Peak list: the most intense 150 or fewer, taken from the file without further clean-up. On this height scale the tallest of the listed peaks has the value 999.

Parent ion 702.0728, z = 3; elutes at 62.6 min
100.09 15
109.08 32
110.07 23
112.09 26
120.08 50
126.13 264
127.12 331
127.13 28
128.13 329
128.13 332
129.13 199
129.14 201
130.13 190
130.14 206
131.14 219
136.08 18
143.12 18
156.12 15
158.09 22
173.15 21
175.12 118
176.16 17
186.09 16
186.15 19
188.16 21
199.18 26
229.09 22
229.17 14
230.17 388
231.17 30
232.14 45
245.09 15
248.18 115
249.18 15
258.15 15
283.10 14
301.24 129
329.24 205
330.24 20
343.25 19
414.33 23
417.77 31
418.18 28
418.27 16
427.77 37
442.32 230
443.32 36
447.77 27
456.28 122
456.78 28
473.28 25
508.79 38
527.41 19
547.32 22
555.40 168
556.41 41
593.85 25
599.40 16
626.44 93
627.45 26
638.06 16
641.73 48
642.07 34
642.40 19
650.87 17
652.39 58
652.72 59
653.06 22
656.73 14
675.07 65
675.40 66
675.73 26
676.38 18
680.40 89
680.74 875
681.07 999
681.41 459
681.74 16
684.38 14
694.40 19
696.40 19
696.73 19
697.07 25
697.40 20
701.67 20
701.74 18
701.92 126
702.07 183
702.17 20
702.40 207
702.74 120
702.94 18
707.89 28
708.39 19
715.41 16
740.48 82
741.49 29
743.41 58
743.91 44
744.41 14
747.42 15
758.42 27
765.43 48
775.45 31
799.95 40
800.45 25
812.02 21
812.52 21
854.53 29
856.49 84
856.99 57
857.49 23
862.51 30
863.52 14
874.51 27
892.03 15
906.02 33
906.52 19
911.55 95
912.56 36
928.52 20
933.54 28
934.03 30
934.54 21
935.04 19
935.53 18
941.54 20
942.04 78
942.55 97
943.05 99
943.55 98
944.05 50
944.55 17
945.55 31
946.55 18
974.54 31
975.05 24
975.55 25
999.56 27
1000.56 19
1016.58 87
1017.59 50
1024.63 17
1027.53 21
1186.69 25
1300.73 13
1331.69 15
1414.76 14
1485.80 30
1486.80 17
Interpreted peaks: 175.12 = y1+ +R | 329.24 = b1+ +[TMT6plex]-V | 442.32 = b2+ +L | 555.40 = b3+ +I | 626.44 = b4+ +A | 740.48 = b5+ +N | 854.53 = b6+ +N | 911.55 = b7+ +G | 1024.63 = b8+ +I | 812.02 = b12++ | 892.03 = b13++ +C[Carbamidomethyl] | 158.09 = y1-NH3+ | 258.15 = y2-CH4SO+ | 418.18 = y3-CH4SO+ | 874.51 = y5-CH4SO+ | 945.55 = y6-CH4SO+ | 1016.58 = y7-CH4SO+ | 1186.69 = y9-CH4SO+ | 1300.73 = y10-CH4SO+ | 1414.76 = y11-CH4SO+ | 301.24 = a1+ | 414.33 = a2+ | 527.41 = a3+ | 680.74 = precursor-CH4SO+++ | 696.40 = precursor-NH3+++ | 702.07 = precursor+++ | 599.40 = internal AAVK[TMT6plex] | 112.09 = imm(R-NH3) | 230.17 = whole tag | 126.13 = reporter | 127.12 = reporter | 127.13 = reporter | 128.13 = reporter | 128.13 = reporter | 129.13 = reporter | 129.14 = reporter | 130.13 = reporter | 130.14 = reporter | 131.14 = reporter | 231.17 = whole tag M+1 | 330.24 = b1+ M+1 | 443.32 = b2+ M+1 | 556.41 = b3+ M+1 | 627.45 = b4+ M+1 | 681.07 = precursor-CH4SO+++ M+1 | 681.41 = precursor-CH4SO+++ M+2 | 681.74 = precursor-CH4SO+++ M+3 | 696.73 = precursor-NH3+++ M+1 | 697.07 = precursor-NH3+++ M+2 | 697.40 = precursor-NH3+++ M+3 | 741.49 = b5+ M+1 | 812.52 = b12++ M+1 | 946.55 = y6-CH4SO+ M+1 | 1017.59 = y7-CH4SO+ M+1
Ranking:
1) [TMT6plex]-VLIANNGIAAVK[TMT6plex]C[Carbamidomethyl]M[Oxidation]R, probability 0.99
Mods: a TMT 6/10/11-plex tag on the N-terminus, a TMT 6/10/11-plex tag on K12, carbamidomethylation on C13 and oxidation on M14; Formula: C85[13C]8H164N24[15N]2O24S2; Theoretical neutral mass: 2103.2062 Da; Explained intensity: 67%; Backbone bonds with an ion: 11 of 14; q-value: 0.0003; Precursor neutral mass: 2103.197 Da; Residues the ladder does not order: A9-K12

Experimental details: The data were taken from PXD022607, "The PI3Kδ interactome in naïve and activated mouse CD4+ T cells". Sample species: Mus musculus. Sample conditions: material: CD4+ T cell blasts; extract: streptavidin affinity purification; mixed: p110δ-AviTag vs control pull-down, unstimulated vs TCR-stimulated. Proteins were proteolysed with trypsin. Instrument: Q Exactive Plus (fragmentation by HCD).